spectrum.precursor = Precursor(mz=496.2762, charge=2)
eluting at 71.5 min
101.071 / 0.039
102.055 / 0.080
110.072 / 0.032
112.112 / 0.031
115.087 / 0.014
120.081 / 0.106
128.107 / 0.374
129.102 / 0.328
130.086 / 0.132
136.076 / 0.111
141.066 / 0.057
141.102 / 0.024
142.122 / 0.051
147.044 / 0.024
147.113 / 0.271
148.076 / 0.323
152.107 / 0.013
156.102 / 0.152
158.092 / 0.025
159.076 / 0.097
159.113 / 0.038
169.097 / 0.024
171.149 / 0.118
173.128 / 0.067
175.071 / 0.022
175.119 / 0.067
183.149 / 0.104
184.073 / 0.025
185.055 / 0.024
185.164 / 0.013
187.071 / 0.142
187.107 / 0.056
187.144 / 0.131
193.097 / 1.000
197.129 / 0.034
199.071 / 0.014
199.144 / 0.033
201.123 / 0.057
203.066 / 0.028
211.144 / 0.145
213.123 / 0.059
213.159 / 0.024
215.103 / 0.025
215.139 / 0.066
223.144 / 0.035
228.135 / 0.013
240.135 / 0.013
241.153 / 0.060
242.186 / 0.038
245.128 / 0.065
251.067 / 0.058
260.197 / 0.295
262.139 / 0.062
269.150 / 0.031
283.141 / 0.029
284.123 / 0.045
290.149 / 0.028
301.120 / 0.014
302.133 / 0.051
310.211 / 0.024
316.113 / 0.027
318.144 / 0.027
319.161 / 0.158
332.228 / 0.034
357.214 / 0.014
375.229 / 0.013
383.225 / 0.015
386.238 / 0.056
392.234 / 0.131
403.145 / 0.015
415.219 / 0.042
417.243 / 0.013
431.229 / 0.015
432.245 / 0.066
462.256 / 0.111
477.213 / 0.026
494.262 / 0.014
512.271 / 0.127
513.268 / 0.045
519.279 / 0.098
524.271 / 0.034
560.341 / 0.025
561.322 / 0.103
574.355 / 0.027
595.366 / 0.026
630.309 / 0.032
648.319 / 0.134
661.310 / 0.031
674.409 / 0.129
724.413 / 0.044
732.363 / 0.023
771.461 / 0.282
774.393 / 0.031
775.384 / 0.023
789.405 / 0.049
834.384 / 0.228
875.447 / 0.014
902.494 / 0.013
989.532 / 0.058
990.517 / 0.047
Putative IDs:
- [Carbamidomethyl]-YPLVSDLK (85%)
PTMs: carbamidomethylation on the N-terminus | Chemical formula: C46H74N10O14 | Calculated mass: 990.5386 Da | Precursor mass error: -0.8 ppm | Bonds covered: 6 of 7 | Measured neutral mass: 990.538 Da
Fragment ions: 129.102 = y1-H2O | 130.086 = y1-NH3 | 136.076 = imm Y | 147.113 = y1 | 193.097 = a1 | 242.186 = y2-H2O | 260.197 = y2 | 284.123 = VSD-H2O internal | 290.149 = a2 | 302.133 = VSD internal | 310.211 = PLV internal | 318.144 = b2 | 357.214 = y3-H2O | 386.238 = y7^2+ | 415.219 = LVSD internal | 431.229 = b3 | 462.256 = y4 | 512.271 = PLVSD internal | 561.322 = y5 | 674.409 = y6 | 732.363 = b6 | 771.461 = y7

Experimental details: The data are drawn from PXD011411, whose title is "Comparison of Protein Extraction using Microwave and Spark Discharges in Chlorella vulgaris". The biological material was derived from Chlorella vulgaris. Sample details: material: whole cells; treatment: spark discharge; extract: pellet; time: directly processed. Cleaved with trypsin. Spectra were recorded on Q Exactive using HCD fragmentation.